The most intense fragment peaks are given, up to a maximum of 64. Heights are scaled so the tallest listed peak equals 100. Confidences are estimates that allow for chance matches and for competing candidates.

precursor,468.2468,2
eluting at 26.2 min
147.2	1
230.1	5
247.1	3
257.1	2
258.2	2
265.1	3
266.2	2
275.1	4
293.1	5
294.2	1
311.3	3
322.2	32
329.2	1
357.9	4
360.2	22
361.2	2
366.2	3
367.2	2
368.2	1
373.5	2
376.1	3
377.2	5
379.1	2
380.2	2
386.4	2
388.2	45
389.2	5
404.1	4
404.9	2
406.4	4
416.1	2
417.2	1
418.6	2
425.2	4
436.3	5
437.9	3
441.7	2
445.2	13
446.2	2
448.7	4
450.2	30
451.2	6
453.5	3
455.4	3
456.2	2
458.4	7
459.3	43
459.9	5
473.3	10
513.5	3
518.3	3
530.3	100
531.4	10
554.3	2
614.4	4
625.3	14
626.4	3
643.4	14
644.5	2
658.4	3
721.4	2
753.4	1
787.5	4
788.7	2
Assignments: y1 = 147.2 | y3 = 376.1 | y4 = 473.3 | y5 = 530.3 | y6 = 643.4 | y6++ = 322.2 | b2 = 293.1 | y6-H2O = 625.3 | b3-H2O = 388.2 | b4-H2O = 445.2 | a2 = 265.1 | p-H2O++ = 459.3 | b3-H2O isotope = 389.2 | b4-H2O isotope = 446.2 | y5 isotope = 531.4 | y6 isotope = 644.5
Candidates:
1. EYIGPTQK - secure
Modified residues: none | Molecular formula: C42H66N10O14 | Monoisotopic mass: 934.4760 Da | Precursor mass error: +3.3 ppm | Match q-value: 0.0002 | Source protein: Elongation factor G (fusA, A0A1E7YXP9) | Taxon: Acidithiobacillus caldus | Residues whose order the peaks leave open: E1-Y2, T6-Q7

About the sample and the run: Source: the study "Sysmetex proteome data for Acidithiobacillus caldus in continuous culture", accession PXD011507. Biological source: Acidithiobacillus caldus. The sample: strain: DSM 8584; genome: GCF_000175575.2; setting: axenic continuous culture, 38 °C; medium: Mackintosh basal salt medium with 5 mM potassium tetrathionate, pH 2.0. Digestion protease: trypsin. MS/MS on LTQ Orbitrap Elite, fragmentation by CID. Expect fragment mass errors of up to 0.5 m/z.